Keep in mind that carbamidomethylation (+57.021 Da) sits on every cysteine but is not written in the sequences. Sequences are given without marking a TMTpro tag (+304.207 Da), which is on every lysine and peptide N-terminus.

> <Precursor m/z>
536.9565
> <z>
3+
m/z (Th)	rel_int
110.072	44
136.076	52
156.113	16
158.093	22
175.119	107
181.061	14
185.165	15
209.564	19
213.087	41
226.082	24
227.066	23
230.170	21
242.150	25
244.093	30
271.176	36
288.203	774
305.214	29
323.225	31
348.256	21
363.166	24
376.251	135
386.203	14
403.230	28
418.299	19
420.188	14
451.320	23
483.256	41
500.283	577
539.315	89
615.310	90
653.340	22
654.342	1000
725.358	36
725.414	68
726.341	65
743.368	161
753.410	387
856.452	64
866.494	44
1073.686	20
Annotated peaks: y1 +R at 175.119, y2 +L at 288.203, y3 +D at 403.230, y4 +P at 500.283, y5 +D at 615.310, y6 +Q at 743.368, y7 +L at 856.452, b1 +A at 376.251, b2 +Y at 539.315, b3 +D at 654.342, b4 +V at 753.410, b5 +L at 866.494, y1-17 at 158.093, y2-17 at 271.176, y3-17 at 386.203, y4-17 at 483.256, y6-18 at 725.358, y6-17 at 726.341, a1 at 348.256, a4 at 725.414, DP internal at 213.087, LQ internal at 242.150, QD internal at 244.093, Imm-Y at 136.076, cleaved tag at 305.214
Best hit: AYDVLQDPDLR (almost certain, 99%)
Modified residues: only the fixed ones
Matched intensity: 92%
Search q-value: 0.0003
Protein's organism: Python bivittatus

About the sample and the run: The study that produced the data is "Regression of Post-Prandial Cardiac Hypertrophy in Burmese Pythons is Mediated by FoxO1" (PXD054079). Source organism: Python bivittatus. Protein digestion was performed with trypsin. Measured on Q Exactive HF-X. Note that fragments of known charge are reported as if singly charged.